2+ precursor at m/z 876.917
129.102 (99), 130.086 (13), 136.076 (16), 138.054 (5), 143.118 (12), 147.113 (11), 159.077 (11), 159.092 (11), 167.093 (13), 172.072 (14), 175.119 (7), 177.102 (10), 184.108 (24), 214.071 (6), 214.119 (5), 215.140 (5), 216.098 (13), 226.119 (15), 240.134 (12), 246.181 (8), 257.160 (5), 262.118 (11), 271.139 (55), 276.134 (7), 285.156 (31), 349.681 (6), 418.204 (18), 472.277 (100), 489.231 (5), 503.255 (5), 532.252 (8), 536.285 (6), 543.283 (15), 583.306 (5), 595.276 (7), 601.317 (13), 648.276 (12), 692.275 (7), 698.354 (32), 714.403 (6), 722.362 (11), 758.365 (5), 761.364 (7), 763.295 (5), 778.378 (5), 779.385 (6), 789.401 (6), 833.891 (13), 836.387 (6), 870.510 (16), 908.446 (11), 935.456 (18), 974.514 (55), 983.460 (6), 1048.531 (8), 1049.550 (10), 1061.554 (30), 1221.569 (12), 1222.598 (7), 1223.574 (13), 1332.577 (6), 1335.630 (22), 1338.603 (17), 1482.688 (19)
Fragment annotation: 147.113 y1 +K, 246.181 y2 +V, 472.277 y4 +PE, 601.317 y5 +E, 714.403 y6 +L, 974.514 y8 +PY, 1061.554 y9 +S, 1221.569 y10 +C[+57.0215], 1335.630 y11 +N, 1482.688 y12 +F, 271.139 b2 +[+57.0215]-VN, 418.204 b3 +F, 532.252 b4 +N, 692.275 b5 +C[+57.0215], 130.086 y1-NH3, 583.306 y5-H2O, 129.102 a1, 262.118 int NF, 136.076 imm Y
Possible identities:
1. [+57.0215]-VNFNC[+57.0215]SPYLEPEVK	0.70
Neutral mass: 1751.819 Da

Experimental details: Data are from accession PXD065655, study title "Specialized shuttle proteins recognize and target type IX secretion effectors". The sample was prepared from Flavobacterium johnsoniae. Recorded for this sample: strain: CJ1827 (streptomycin-resistant derivative of ATCC 17061); material: cell lysate; medium: Casitone Yeast Extract (CYE); extract: anti-GFP co-immunoprecipitation after DSSO cross-linking. Digestion of the proteins employed trypsin. Instrument of acquisition: Q Exactive Plus. Fragment m/z values are singly charged equivalents where a charge could be assigned, and as recorded otherwise.